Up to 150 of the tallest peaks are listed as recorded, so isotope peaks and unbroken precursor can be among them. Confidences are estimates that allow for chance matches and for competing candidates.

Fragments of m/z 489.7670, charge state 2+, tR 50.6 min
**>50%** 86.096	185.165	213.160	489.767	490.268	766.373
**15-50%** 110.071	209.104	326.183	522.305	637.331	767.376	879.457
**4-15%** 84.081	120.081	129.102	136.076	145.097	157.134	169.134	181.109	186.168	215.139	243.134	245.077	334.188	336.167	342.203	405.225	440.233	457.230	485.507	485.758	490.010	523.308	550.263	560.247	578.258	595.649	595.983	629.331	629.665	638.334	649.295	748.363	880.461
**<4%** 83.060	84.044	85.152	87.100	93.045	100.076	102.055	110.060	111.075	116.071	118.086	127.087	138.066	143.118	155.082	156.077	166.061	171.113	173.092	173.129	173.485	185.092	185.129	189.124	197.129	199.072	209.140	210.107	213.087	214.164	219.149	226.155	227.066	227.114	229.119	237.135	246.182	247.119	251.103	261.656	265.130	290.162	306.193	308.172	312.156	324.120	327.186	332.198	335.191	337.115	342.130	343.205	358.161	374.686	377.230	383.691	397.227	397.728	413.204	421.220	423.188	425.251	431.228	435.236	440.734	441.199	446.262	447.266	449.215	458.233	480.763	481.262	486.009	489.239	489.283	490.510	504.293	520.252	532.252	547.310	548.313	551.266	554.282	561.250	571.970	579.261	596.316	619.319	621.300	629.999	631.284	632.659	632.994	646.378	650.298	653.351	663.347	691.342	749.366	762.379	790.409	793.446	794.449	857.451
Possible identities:
1) VLEDPVHAV, very strong
Elemental formula: C44H71N11O14
Precursor error: +1.3 ppm
Share of listed intensity explained: 77%
Protein match: Protein transport protein Sec61 subunit alpha isoform 1 (SEC61A1, P61619)
Protein positions: 354-362
Species: Homo sapiens
Observed mass: 977.519 Da
Order taken from the database: none
Explained peaks: 489.767: prec++ | 766.373: y7 | 185.165: a2 | 86.096: immonium L/I | 213.160: b2 | 490.268: prec++ 13C | 110.071: immonium H | 326.183: y3 | 522.305: y5 | 767.376: y7 13C | 637.331: y6 | 209.104: int(HA) | 879.457: y8 | 748.363: y7-H2O | 334.188: int(PVH) | 440.233: y8++ | 638.334: y6 13C | 523.308: y5 13C | 342.203: b3 | 880.461: y8 13C | 457.230: b4 | 181.109: int(HA-CO) | 215.139: int(LE-CO) | 405.225: int(PVHA) | 186.168: a2 13C | 169.134: int(PV-CO) | 243.134: int(LE) | 245.077: int(ED) | 214.164: b2 13C | 237.135: int(VH) | 749.366: y7-H2O 13C | 449.215: int(DPVH) | 308.172: y3-H2O | 118.086: y1 | 358.161: int(LED) | 440.734: y8++ 13C | 327.186: y3 13C | 189.124: y2 | 87.100: immonium L/I 13C | 100.076: y1-H2O | 431.228: b8++ | 102.055: immonium E | 425.251: y4 | 324.120: int(EDP-H2O) | 342.130: int(EDP) | 261.656: y5++ | 480.763: prec-H2O++ | 383.691: y7++ | 84.044: immonium E-H2O | 197.129: int(PV) | 227.066: int(ED-H2O) | 441.199: int(EDPV) | 481.262: prec-H2O++ 13C | 790.409: b7 | 171.113: y2-H2O | 374.686: y7-H2O++ | 111.075: immonium H 13C | 554.282: b5 | 619.319: y6-H2O | 213.087: int(DP) | 210.107: int(HA) 13C | 209.140: int(VH-CO) | 185.092: int(DP-CO) | 312.156: int(DPV) | 653.351: b6 | 458.233: b4 13C | 335.191: int(PVH) 13C | 343.205: b3 13C

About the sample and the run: Species of origin: Homo sapiens. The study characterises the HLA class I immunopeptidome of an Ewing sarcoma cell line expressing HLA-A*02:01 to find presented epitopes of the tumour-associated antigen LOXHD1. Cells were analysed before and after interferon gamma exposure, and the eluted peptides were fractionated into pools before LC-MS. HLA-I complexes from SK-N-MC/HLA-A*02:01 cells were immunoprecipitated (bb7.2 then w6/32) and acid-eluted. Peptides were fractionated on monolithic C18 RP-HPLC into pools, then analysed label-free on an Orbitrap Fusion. Sample details: run type: fraction series; strain: SK-N-MC expressing HLA-A*02:01; material: cells; health: Ewing sarcoma; treatment: interferon gamma; dose: 100 IU/mL; time: 24 h; extract: HLA class I peptides (bb7.2 immunoprecipitation); fraction: 7. Data were acquired on peptides that had not been treated with a protease. The instrument in this experiment was Orbitrap Fusion; ions were fragmented by HCD.